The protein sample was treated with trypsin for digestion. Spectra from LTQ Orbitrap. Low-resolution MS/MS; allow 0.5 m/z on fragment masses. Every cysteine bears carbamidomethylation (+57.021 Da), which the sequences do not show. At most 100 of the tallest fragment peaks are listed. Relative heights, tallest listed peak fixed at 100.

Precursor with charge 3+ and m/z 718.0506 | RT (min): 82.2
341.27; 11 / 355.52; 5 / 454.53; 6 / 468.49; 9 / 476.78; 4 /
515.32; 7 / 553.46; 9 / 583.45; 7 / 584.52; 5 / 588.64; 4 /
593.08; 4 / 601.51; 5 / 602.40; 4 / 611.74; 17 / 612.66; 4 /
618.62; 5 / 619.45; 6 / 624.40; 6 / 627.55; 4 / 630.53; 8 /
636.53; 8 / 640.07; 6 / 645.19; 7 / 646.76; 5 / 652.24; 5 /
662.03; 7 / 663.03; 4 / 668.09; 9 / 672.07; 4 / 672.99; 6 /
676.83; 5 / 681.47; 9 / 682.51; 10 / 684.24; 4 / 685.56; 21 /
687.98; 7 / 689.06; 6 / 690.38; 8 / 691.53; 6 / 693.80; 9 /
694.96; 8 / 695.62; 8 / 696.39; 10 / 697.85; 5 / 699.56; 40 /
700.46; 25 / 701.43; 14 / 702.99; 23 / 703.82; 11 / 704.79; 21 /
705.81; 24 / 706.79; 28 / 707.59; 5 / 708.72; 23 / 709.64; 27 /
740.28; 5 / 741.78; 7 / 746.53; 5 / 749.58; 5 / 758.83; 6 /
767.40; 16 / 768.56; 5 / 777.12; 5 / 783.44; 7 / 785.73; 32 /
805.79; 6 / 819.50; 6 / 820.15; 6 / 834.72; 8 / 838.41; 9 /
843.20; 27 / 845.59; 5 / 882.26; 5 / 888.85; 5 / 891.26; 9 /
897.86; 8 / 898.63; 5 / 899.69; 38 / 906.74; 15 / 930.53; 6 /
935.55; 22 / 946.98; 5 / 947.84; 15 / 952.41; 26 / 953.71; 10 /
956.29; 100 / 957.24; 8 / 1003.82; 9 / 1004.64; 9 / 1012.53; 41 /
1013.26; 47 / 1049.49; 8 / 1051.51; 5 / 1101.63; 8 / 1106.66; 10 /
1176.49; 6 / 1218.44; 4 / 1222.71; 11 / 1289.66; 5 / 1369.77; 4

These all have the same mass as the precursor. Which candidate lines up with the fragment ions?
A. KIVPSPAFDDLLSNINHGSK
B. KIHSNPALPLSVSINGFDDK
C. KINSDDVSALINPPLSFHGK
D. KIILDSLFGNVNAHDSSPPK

The peptide is KIILDSLFGNVNAHDSSPPK (D). Matched b and y ions by option: 8 for A, 8 for B, 15 for C and 28 for D.

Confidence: confident
Fragment annotation: {"341.27": "y(3)", "468.49": "b(4)", "515.32": "y(5)", "611.74": "y(12)++", "685.56": "y(13)++", "693.80": "b(13)++", "767.40": "y(7)", "768.56": "y(7) 13C", "783.44": "b(7)", "785.73": "y(15)++", "819.50": "b(15)++", "838.41": "y(8)", "843.20": "y(16)++", "899.69": "y(17)++", "906.74": "b(17)++", "930.53": "b(8)", "935.55": "y(9)-NH3", "952.41": "y(9)", "956.29": "y(18)++", "1003.82": "b(19)++ or y(19)-H2O++", "1012.53": "y(19)++", "1051.51": "y(10)", "1101.63": "b(10)", "1222.71": "y(12)", "1369.77": "y(13)"}